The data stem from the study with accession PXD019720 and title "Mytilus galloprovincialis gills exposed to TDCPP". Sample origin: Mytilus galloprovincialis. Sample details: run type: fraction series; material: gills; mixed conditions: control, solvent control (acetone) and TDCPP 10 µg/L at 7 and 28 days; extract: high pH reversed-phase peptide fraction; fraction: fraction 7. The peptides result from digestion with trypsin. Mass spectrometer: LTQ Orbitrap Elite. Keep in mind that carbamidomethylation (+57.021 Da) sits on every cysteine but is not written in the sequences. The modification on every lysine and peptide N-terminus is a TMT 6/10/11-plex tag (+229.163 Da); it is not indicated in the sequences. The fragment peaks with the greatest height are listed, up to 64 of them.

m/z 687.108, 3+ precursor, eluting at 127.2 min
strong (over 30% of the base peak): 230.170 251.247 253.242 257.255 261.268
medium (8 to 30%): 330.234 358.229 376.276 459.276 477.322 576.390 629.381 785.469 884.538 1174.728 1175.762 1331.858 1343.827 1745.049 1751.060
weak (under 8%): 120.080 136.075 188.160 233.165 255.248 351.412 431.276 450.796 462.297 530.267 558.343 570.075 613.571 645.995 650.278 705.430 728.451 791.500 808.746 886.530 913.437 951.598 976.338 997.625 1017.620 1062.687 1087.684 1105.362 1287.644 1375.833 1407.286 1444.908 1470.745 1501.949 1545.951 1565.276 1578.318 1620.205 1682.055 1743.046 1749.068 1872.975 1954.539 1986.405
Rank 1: QTVAVGVIKEVTK
Estimated probability: 0.99
Other candidates: none in contention
Mods: only the fixed ones | Formula: C85[13C]12H170N19[15N]3O25 | Monoisotopic mass: 2058.3021 Da | Matched intensity: 29%
Marked peaks:
m/z 230.170: intact tag
m/z 330.234: a1
m/z 358.229: b1
m/z 376.276: y1
m/z 431.276: a2
m/z 459.276: b2
m/z 477.322: y2
m/z 558.343: b3
m/z 576.390: y3
m/z 629.381: b4
m/z 705.430: y4
m/z 728.451: b5
m/z 785.469: b6
m/z 884.538: b7
m/z 997.625: b8
m/z 1062.687: y5
m/z 1175.762: y6
m/z 1331.858: y8
m/z 1501.949: y10